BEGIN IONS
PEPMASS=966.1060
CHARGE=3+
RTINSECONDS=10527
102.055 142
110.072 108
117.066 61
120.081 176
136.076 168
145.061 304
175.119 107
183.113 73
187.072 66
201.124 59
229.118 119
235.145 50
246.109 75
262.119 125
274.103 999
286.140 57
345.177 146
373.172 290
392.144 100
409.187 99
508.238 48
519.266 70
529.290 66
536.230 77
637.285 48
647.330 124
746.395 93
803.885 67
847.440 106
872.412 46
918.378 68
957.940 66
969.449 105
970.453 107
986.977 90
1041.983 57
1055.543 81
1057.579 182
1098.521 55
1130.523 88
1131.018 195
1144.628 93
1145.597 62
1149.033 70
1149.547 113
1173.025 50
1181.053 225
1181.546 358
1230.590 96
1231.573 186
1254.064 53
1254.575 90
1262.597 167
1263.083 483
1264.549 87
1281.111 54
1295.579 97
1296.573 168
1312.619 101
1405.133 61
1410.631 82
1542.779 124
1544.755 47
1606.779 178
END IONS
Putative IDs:
1. SGEVYTC(+57.02)QVEHPSMM(+15.99)SPLTVQWSAR | possible
2. SGEVYTC(+57.02)QVEHPSM(+15.99)MSPLTVQWSAR | possible
The peaks do not settle the modification site.
Peak identities, assuming the first: 102.055 is imm E | 110.072 is imm H | 117.066 is a2 | 136.076 is imm Y | 145.061 is b2 | 175.119 is y1 | 183.113 is internal TV-H2O | 187.072 is internal GE | 201.124 is internal TV | 229.118 is internal EV | 246.109 is a3 | 274.103 is b3 | 286.140 is internal GEV | 345.177 is a4 | 373.172 is b4 | 508.238 is a5 | 519.266 is y4 | 529.290 is y9++ | 536.230 is b5 | 637.285 is b6 | 647.330 is y5 | 746.395 is y6 | 803.885 is y14++ | 847.440 is y7 | 872.412 is y15++ | 1041.983 is y18-NH3++ | 1057.579 is y9 | 1098.521 is y19-CH4SO++ | 1130.523 is y19++ | 1131.018 is y19++ 13C | 1144.628 is y10 | 1181.053 is y20++ | 1181.546 is y20++ 13C | 1254.064 is y21-NH3++ | 1254.575 is y21-NH3++ 13C | 1262.597 is y21++ | 1405.133 is y24++ | 1542.779 is y14-CH4SO | 1606.779 is y14

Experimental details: Sample origin: Homo sapiens. Recorded for this sample: material: formalin-fixed paraffin-embedded tumor tissue; clinical group: diffuse large B-cell lymphoma; mixed: patient tumor and super-SILAC cell line standard; extract: tryptic peptides, strong anion exchange fractionation. Protease used: trypsin. Precursor fragmentation: HCD.